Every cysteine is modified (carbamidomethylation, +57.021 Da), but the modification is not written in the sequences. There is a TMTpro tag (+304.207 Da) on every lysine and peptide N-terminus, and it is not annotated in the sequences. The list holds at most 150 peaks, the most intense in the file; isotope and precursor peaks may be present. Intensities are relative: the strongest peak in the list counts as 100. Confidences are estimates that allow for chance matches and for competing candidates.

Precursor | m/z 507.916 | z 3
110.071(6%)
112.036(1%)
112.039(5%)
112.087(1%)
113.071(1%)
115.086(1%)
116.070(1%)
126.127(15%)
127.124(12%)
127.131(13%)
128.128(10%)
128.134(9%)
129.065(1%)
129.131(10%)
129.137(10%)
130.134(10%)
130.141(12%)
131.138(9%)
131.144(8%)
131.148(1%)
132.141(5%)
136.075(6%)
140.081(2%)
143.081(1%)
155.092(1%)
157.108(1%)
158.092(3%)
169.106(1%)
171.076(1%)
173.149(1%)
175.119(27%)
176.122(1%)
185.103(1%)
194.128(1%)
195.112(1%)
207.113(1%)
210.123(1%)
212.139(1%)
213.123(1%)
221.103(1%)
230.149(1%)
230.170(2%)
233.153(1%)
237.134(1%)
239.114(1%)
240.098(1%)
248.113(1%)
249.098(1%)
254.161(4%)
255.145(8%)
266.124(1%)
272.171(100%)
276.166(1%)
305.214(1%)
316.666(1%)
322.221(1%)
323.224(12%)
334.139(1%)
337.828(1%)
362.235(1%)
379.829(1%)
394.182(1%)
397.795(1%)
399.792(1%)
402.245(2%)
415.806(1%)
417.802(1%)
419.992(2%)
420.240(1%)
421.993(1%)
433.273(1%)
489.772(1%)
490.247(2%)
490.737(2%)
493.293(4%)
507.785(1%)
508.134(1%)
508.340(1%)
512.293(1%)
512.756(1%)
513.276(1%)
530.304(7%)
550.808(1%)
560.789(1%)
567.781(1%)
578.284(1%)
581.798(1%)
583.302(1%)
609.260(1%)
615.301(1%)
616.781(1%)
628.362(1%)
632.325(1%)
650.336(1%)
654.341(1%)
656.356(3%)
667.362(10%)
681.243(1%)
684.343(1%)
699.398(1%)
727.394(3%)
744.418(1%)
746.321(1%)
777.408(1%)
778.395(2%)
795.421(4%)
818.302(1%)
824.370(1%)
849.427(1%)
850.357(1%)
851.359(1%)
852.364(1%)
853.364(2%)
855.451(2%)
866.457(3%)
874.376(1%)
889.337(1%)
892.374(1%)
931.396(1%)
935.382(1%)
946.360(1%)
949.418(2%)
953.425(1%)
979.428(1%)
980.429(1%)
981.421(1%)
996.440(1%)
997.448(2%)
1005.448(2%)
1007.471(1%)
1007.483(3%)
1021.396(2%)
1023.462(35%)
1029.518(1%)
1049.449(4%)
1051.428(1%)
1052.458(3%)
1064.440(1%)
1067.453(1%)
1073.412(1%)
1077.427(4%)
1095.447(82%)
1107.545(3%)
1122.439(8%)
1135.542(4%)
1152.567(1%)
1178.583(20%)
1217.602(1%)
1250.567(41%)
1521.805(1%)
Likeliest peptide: GAHGGTAEQDPR with a sodium ion in place of a proton (+21.982 Da); the site is not settled, tentative
Interpreted peaks:
  110.071 imm. H
  112.087 imm. R-NH3
  126.127 reporter
  127.124 reporter
  127.131 reporter
  128.128 reporter
  128.134 reporter
  129.131 reporter
  129.137 reporter
  130.134 reporter
  130.141 reporter
  131.138 reporter
  131.144 reporter
  131.148 reporter
  132.141 reporter
  157.108 y1-H2O
  158.092 y1-NH3
  175.119 y1
  176.122 y1 isotope
  254.161 y2-H2O
  255.145 y2-NH3
  266.124 AHG internal
  272.171 y2
  305.214 cleaved tag
  362.235 b1
  433.273 b2
  616.781 b10-H2O^2+
  935.382 y9-NH3
  1007.483 b8
  1107.545 a9
  1135.542 b9
  1250.567 b10

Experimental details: Material from Mus musculus was analysed. Conditions of this sample: material: chondrocytes; extract: total protein (unenriched); fraction: 10. Peptides were produced with trypsin as the protease. MS/MS acquired on Orbitrap Fusion Lumos.